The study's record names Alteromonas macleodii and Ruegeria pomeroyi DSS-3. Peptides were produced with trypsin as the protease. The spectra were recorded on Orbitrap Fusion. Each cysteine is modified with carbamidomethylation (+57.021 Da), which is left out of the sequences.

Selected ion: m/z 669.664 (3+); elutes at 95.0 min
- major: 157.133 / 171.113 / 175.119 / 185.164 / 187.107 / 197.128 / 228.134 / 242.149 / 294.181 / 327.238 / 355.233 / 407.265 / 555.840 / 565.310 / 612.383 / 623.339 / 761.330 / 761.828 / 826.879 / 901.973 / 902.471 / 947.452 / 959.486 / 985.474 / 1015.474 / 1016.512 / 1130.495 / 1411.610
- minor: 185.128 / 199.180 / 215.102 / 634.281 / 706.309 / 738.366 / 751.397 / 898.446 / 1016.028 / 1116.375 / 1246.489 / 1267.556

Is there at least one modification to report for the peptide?
No.

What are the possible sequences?
IGALLQGSHDNYDTDLFK
Confidence in the match: 99%

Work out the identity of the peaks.
157.133	int(AL-CO)
171.113	b2
185.128	int(AL)
242.149	b3
294.181	y2
327.238	a4
355.233	b4
407.265	y3
623.339	y5
634.281	y10(2+)
706.309	y12(2+)
738.366	y6
761.330	y13-H2O(2+)
761.828	y13-NH3(2+)
826.879	y14(2+)
947.452	y17(2+)
1015.474	y8
1130.495	y9
1267.556	y10
1411.610	y12

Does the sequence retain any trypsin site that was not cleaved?
No, none.

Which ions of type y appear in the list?
y2, y3, y5, y6, y8, y9, y10, y12, y14 and y17.